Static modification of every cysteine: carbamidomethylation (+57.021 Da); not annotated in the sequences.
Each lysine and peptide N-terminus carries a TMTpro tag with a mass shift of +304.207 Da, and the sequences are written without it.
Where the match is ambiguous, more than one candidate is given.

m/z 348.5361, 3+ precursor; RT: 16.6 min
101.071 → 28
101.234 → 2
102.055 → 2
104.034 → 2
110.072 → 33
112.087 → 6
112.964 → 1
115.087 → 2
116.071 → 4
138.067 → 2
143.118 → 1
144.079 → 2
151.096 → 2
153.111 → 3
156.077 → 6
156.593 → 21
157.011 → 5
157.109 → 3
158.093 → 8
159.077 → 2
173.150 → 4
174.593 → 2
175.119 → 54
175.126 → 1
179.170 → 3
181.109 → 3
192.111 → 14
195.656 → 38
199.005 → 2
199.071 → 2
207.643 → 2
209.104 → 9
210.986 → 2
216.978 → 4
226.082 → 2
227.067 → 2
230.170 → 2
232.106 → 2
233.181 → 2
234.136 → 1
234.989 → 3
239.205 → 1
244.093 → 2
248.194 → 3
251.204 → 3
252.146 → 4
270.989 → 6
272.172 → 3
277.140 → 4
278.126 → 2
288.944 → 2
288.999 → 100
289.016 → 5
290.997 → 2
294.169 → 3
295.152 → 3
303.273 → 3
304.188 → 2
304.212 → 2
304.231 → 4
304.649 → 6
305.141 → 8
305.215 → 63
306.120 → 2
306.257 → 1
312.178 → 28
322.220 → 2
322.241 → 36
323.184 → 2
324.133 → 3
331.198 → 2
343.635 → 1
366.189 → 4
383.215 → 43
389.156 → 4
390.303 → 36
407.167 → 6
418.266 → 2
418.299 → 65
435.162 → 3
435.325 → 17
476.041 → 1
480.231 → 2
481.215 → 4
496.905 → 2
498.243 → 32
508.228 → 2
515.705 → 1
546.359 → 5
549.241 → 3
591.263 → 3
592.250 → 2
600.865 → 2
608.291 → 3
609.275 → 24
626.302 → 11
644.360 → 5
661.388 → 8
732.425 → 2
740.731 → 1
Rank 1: IGADAHR
Confidence: 0.70
Not ruled out: something else (0.30)
Neutral mass: 1042.586 Da
Marked peaks:
- 418.299: b1
- 305.215: whole tag
- 175.119: y1
- 383.215: y3
- 390.303: a1
- 110.072: H immonium
- 498.243: y4
- 312.178: y2
- 609.275: y6-NH3
- 156.593: y2^2
- 192.111: y3^2
- 626.302: y6
- 209.104: AH internal
- 158.093: y1-NH3
- 305.141: y6-NH3^2
- 661.388: b4
- 112.087: R-NH3 immonium
- 304.649: y6-H2O^2
- 546.359: b3
- 366.189: y3-NH3
- 481.215: y4-NH3
- 181.109: AH-CO internal
- 295.152: y2-NH3
- 608.291: y6-H2O
- 324.133: DAH internal
- 157.109: y1-H2O
- 294.169: y2-H2O
- 480.231: y4-H2O
- 732.425: b5
- 244.093: GAD internal

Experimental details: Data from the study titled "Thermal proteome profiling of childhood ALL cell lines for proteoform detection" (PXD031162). The sample analysed here came from Homo sapiens. Experimental condition: material: cells; health: childhood B cell precursor acute lymphoblastic leukemia; extract: soluble protein after heat treatment; fraction: 55. The proteins had been digested by trypsin. Note that the data were acquired on Q Exactive HF with HCD fragmentation.